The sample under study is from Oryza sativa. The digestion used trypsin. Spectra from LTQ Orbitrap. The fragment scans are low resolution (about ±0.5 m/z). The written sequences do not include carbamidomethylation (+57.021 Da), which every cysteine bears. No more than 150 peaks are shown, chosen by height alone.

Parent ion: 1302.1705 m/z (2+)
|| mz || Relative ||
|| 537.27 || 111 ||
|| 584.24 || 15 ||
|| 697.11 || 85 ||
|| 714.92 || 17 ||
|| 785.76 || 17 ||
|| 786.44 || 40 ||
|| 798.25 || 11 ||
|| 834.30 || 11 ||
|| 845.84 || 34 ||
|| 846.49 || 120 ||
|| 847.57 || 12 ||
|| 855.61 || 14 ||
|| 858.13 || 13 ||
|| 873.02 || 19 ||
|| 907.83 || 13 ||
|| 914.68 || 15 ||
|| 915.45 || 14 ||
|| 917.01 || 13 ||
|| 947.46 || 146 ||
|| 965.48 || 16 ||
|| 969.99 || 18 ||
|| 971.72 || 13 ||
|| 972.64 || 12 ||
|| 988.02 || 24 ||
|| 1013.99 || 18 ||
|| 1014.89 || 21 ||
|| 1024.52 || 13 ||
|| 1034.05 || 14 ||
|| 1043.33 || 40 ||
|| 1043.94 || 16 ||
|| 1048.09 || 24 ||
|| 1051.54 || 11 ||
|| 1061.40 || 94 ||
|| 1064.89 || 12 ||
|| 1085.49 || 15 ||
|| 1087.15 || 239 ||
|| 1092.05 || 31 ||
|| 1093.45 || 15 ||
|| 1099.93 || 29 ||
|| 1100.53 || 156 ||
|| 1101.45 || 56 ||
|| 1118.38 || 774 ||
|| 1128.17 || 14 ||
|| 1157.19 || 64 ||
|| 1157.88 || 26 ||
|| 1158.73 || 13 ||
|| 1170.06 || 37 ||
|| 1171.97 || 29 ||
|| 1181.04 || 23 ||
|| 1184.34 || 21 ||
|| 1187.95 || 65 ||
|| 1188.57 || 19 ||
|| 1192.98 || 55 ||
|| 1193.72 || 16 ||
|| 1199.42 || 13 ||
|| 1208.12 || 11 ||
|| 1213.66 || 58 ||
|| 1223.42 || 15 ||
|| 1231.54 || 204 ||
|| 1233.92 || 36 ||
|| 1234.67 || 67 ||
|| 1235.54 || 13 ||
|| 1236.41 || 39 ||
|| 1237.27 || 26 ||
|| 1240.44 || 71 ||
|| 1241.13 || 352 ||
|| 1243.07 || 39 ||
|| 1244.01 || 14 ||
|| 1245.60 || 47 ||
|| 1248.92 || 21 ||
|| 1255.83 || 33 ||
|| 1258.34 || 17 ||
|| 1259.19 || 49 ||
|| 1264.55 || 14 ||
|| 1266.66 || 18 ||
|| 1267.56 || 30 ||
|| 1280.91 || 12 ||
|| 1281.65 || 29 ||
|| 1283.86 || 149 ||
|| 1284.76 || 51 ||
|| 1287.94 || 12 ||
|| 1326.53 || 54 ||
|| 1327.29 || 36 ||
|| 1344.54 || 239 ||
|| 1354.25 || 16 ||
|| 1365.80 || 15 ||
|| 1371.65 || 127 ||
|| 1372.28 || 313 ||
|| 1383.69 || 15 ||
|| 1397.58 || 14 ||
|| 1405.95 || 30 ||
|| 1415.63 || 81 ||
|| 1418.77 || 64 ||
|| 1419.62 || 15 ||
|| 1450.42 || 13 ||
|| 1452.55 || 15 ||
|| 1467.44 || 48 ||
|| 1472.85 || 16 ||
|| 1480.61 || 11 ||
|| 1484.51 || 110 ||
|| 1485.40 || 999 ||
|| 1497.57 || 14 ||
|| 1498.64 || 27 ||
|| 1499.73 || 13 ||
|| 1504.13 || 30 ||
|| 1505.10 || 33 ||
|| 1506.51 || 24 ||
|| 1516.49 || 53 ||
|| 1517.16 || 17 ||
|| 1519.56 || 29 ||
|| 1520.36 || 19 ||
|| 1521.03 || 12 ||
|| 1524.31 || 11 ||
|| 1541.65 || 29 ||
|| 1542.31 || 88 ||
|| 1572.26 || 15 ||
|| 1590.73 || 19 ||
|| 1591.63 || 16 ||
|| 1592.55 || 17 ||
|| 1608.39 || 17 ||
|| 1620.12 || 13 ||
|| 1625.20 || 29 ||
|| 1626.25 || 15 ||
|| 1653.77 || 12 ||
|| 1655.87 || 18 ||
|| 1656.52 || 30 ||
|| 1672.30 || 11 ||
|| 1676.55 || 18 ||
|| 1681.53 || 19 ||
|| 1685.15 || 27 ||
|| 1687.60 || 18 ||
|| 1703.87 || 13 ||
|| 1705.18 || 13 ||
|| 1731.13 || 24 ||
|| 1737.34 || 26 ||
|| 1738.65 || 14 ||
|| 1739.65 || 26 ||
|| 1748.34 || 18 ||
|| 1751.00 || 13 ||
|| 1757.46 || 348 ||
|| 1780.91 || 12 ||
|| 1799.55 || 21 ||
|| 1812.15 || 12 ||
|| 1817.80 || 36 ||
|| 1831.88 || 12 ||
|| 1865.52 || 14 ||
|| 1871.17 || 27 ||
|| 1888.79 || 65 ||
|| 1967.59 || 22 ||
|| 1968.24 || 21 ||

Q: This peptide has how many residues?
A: 25 residues long.

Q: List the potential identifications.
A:
  [Acetyl]-AESGQSIASDVTALIGNTPLVYLNK | 99%

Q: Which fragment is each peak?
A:
y4 537.27
b7-H2O 697.11
y7 846.49
y7+i 847.57
y8 947.46
b10 988.02
y9-H2O 1043.33
y9 1061.40
b11 1087.15
y10 1118.38
y23^2 1181.04
y11 1231.54
y24^2 1245.60
b13 1259.19
y12-H2O 1326.53
y12 1344.54
b14 1372.28
y13 1415.63
b15-H2O 1467.44
b15 1485.40
y14-H2O 1498.64
y14-H2O+i 1499.73
b16 1542.31
b17 1656.52
b18-H2O 1739.65
b18 1757.46
y17 1817.80
y18 1888.79
b20 1967.59

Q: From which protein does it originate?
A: Cysteine synthase (RCS3, Q9XEA8), residues 2 to 26 (other genes whose proteins hold it: 2).

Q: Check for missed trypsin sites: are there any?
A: Missed cleavages: none.

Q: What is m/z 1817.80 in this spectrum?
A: m/z 1817.80 = y17; the last 17 residues (SDVTALIGNTPLVYLNK), charge 1+.